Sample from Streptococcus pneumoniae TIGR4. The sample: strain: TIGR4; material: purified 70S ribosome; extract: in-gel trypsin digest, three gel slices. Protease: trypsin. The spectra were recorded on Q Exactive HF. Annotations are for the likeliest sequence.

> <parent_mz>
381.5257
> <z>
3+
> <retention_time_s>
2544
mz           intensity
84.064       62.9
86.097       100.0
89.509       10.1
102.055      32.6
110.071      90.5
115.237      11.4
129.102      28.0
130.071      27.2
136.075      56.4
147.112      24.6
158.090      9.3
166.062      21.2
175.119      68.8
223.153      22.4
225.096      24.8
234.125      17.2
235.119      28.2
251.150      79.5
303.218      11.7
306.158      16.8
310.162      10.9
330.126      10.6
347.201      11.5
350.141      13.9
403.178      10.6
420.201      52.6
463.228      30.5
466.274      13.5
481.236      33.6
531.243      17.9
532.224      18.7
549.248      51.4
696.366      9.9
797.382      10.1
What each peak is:
ion	m/z
y1 +R	175.119
y2 +M	306.158
y3 +N	420.201
y4 +E	549.248
b2 +LH	251.150
b4 +ET	481.236
y1-NH3	158.090
y3-NH3	403.178
y4-NH3	532.224
b4-H2O	463.228
a2	223.153
immonium L/I	86.097
immonium E	102.055
immonium H	110.071
Rank 1: LHETLENMR [secure]
PTMs: none
Protein match: Ribonuclease R (rnr, A0A0H2UPW1)
Organism: Streptococcus pneumoniae
Measured neutral mass: 1141.555 Da